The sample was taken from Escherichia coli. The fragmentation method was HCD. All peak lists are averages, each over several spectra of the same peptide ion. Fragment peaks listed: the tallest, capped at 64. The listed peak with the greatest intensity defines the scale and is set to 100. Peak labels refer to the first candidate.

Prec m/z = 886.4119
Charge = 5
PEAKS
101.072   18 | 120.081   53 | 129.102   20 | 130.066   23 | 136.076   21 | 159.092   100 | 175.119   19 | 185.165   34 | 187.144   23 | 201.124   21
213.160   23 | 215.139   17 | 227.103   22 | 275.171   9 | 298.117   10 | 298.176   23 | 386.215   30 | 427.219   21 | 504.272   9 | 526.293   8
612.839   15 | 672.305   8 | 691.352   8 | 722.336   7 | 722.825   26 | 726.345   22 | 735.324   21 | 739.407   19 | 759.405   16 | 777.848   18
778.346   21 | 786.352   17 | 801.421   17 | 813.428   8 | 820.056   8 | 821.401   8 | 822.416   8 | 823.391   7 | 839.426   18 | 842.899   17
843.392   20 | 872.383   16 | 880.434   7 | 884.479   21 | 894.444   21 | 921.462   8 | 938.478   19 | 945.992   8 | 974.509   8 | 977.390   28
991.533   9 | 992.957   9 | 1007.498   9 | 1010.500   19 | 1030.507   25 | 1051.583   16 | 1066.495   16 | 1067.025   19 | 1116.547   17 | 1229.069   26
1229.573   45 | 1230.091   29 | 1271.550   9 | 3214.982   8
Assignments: 175.12: y1 | 735.32: y5 | 872.38: y6 | 1271.55: y10 | 722.34: y12^2 | 786.35: y13^2 | 842.90: y14^2 | 1116.55: y18^2 | 1229.57: y20^2 | 820.06: y20^3 | 213.16: b2 | 777.85: y13-NH3^2 | 822.42: b8-H2O | 823.39: b8-NH3 | 921.46: b9-H2O | 185.17: a2 | 101.07: Imm-Q | 120.08: Imm-F | 136.08: Imm-Y | 159.09: Imm-W | 778.35: y13-NH3^2 iso1 | 843.39: y14^2 iso1 | 1230.09: y20^2 iso1
Hits: {"VLPDN[Deamidated]TQAVIDESSWQWPEVFN[Deamidated]WLQTAGNVEHHEMYR": "60%", "VLPDNTQAVIDESSWQ[Deamidated]WPEVFN[Deamidated]WLQTAGNVEHHEMYR": "20%"}
Localization is not certain.